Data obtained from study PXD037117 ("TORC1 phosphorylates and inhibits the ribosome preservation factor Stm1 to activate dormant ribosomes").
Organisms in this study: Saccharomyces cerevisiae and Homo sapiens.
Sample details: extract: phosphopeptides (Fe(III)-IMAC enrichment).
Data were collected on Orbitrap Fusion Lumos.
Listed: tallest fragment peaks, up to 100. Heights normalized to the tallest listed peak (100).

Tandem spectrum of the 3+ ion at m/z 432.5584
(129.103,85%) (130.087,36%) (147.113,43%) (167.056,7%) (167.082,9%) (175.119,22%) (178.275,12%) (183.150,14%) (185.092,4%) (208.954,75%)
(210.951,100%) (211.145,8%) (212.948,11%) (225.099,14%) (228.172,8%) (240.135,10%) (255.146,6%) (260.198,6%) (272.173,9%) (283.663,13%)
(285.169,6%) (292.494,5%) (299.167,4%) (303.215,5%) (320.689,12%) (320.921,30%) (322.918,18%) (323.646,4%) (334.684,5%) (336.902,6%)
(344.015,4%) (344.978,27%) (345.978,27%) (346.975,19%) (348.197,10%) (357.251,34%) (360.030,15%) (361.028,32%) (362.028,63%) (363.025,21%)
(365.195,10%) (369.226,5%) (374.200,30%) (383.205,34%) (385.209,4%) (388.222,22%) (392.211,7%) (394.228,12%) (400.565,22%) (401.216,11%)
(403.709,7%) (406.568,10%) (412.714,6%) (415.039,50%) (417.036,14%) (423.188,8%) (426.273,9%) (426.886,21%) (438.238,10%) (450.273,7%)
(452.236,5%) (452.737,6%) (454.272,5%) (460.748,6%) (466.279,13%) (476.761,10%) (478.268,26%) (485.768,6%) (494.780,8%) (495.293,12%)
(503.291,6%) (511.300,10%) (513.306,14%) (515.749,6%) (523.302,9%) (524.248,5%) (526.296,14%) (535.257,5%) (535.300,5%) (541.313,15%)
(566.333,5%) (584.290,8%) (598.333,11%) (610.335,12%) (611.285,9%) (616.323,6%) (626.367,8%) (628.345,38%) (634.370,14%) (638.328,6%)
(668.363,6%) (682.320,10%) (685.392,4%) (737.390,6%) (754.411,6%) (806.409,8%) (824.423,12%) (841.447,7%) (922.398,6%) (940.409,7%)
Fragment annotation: y1 147.113; y2 260.198; y3 357.251; y4 524.248; y5 611.285; y6 682.320; y8 940.409; y10++ 584.290; b2 228.172; b6 685.392; y1-H2O 129.103; y1-NH3 130.087; y4-H3PO4 426.273; y5-H3PO4 513.306; y9-H3PO4++ 485.768; y10-H3PO4++ 535.300; b2-NH3 211.145; b5-NH3++ 299.167; b6-NH3 668.363; b6-NH3++ 334.684; b7-H2O 754.411; b8-H3PO4 841.447; b8-NH3 922.398; b10-H3PO4++ 526.296; precursor-NH3+++ 426.886
Likeliest peptide: KVKEEASS[Phospho]PLK (strong)
Molecular formula: C53H95N14O21P | Calculated monoisotopic mass: 1294.6534 Da | Explained intensity: 24% | Bond coverage: 9 of 10